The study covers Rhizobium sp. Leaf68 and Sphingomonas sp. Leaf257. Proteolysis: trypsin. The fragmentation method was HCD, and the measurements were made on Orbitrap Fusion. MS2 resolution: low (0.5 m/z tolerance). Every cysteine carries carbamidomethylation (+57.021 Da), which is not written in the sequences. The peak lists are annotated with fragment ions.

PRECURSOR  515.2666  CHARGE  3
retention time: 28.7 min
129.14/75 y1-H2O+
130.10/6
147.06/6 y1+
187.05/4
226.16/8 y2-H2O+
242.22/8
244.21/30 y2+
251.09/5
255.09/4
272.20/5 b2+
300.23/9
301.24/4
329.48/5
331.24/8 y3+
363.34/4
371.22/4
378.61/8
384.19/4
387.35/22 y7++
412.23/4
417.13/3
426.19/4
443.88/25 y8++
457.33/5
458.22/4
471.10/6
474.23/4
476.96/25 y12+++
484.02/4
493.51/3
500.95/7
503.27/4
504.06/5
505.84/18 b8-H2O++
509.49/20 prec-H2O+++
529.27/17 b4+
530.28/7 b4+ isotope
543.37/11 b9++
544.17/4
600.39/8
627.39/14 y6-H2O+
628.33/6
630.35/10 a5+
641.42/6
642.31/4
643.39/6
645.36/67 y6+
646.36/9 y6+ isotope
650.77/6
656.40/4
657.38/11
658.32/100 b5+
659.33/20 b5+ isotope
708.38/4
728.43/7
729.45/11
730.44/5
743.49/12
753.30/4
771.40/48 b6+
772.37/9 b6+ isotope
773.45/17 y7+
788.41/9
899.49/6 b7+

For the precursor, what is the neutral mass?
From (m/z − 1.00728) × 3 we get 1542.778 Da.

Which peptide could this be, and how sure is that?
DRWAELKEGQSPK
Estimated confidence: confident
Competing matches: nothing close

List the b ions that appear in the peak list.
b2, b4, b5, b6, b7 and b9.

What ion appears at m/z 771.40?
The peak at m/z 771.40 comes from b6+, that is, the first 6 residues (DRWAEL), charge 1+.

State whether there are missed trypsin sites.
Uncut after R2 and K7; total 2.

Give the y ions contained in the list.
y1, y2, y3, y6, y7, y8 and y12.